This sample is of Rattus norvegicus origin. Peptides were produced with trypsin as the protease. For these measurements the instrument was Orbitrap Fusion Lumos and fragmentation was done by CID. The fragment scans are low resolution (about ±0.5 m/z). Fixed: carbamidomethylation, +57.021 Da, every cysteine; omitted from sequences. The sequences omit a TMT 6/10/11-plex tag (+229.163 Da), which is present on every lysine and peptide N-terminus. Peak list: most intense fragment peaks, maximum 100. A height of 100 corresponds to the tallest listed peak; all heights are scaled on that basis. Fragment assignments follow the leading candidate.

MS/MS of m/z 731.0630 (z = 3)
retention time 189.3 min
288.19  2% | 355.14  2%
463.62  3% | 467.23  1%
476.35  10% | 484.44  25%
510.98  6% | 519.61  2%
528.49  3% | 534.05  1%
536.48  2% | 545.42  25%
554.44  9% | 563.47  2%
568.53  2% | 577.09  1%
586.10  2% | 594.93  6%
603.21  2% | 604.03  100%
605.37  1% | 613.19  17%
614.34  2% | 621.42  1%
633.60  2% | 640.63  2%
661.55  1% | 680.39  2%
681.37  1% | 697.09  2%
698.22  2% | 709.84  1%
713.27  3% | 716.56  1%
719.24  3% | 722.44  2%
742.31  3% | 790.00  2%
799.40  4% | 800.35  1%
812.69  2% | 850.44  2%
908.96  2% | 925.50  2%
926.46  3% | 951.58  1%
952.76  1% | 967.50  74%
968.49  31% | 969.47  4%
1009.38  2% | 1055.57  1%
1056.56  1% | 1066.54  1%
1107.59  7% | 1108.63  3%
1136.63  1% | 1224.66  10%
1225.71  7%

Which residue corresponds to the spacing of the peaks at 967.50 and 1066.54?
The interval measures 99.04 and matches valine (V), residue mass 99.07.

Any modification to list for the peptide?
No modification to report.

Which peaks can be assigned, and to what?
y6 742.31, y7 +G 799.40, y9 +PA 967.50, y9²⁺ 484.44, y10 +V 1066.54, b7²⁺ 476.35, b10 +SSV 1224.66, b9-H2O 1107.59, b9-H2O²⁺ 554.44, b10-H2O²⁺ 604.03, y5 or b10²⁺ 613.19, y7 M+1 800.35, y9 M+1 968.49, b9-H2O M+1 1108.63, b10 M+1 1225.71

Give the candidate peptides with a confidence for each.
1. YGSSLLTSSVPAGEPLDIR [high]

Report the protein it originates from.
10-formyltetrahydrofolate dehydrogenase (Aldh1l2, A0A8I5ZRH3), residues 267 to 285 (other genes whose proteins hold it: 1).